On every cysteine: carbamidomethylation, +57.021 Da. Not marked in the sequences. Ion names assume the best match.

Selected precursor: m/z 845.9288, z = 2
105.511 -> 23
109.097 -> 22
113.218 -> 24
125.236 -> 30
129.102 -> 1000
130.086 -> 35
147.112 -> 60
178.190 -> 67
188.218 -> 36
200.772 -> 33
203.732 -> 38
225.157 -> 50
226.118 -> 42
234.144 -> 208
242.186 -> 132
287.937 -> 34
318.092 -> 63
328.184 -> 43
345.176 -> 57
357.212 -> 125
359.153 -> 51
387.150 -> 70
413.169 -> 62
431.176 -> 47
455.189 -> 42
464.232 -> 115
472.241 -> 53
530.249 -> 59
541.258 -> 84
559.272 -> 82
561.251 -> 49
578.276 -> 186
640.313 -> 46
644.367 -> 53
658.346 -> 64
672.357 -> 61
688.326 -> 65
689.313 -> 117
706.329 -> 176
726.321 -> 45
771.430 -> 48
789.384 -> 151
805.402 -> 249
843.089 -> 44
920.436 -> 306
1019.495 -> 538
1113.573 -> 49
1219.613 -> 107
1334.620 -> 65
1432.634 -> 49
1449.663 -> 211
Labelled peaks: 147.112 -> y1; 234.144 -> y2; 464.232 -> y4; 578.276 -> y5; 706.329 -> y6; 805.402 -> y7; 920.436 -> y8; 1019.495 -> y9; 1219.613 -> y11; 1449.663 -> y13; 789.384 -> y14^2; 242.186 -> b2; 357.212 -> b3; 472.241 -> b4; 559.272 -> b5; 672.357 -> b6; 771.430 -> b7; 1113.573 -> b10; 129.102 -> y1-18; 130.086 -> y1-17; 345.176 -> y3-18; 561.251 -> y5-17; 688.326 -> y6-18; 689.313 -> y6-17; 1432.634 -> y13-17; 225.157 -> b2-17; 541.258 -> b5-18; 318.092 -> int DDS; 328.184 -> int IVD; 359.153 -> int KDD; 431.176 -> int DDSI
Matches:
* LKDDSIVDVQNTESK, high
Chemical formula: C70H119N19O29
Mass error: +0.6 ppm
Intensity explained: 84%
Bonds covered: 13 of 14
Neutral mass: 1689.843 Da
Stretches of unproven order: T12-E13

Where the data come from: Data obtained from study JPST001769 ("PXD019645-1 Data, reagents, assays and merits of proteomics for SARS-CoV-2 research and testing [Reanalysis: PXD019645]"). Protease for the digest: trypsin. What were the spectra measured on? Orbitrap Fusion Lumos.